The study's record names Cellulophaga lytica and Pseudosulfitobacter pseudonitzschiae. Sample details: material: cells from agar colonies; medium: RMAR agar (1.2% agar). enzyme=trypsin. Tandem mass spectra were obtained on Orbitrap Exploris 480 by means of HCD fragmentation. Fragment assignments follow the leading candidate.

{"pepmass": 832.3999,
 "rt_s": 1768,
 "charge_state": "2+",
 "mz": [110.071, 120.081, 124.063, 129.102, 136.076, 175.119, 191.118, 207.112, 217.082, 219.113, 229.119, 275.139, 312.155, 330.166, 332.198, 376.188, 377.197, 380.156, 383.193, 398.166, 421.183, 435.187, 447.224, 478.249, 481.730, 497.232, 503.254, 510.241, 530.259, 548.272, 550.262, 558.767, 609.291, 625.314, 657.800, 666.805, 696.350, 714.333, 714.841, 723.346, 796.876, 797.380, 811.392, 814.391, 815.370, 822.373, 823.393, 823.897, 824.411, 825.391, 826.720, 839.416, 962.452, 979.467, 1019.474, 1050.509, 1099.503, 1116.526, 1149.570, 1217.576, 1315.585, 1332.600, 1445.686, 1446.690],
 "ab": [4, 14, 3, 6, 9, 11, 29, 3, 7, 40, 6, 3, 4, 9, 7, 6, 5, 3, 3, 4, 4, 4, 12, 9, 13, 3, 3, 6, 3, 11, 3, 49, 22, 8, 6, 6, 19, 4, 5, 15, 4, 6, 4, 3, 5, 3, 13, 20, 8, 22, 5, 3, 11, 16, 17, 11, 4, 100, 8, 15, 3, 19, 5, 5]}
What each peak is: 175.119 y1, 377.197 y3, 478.249 y4, 625.314 y5, 696.350 y6, 825.391 y7, 962.452 y8, 481.730 y8 2+, 1019.474 y9, 510.241 y9 2+, 1116.526 y10, 558.767 y10 2+, 1217.576 y11, 609.291 y11 2+, 1332.600 y12, 666.805 y12 2+, 1445.686 y13, 723.346 y13 2+, 796.876 y14 2+, 219.113 b2, 332.198 b3, 447.224 b4, 548.272 b5, 1099.503 y10-NH3, 1315.585 y12-NH3, 657.800 y12-H2O 2+, 530.259 b5-H2O, 191.118 a2, 823.393 p-H2O 2+, 217.082 internal DT, 229.119 internal LD, 312.155 internal LDT-H2O, 330.166 internal LDT, 376.188 internal FLD, 421.183 internal PGHE, 110.071 imm. H, 120.081 imm. F, 797.380 y14 2+ isotope, 823.897 p-H2O 2+ isotope, 1446.690 y13 isotope
Best candidate: AFLDTPGHEAFTAMR
Confidence: firm
Close rivals: none in contention
Mods: none; Error: +1.7 ppm; Intensity explained: 82%; Bonds covered: 13 of 14; From protein: Translation initiation factor IF-2 (infB, F0RCH9); Residues: 498-512; Protein's organism: Cellulophaga lytica; Precursor neutral mass: 1662.785 Da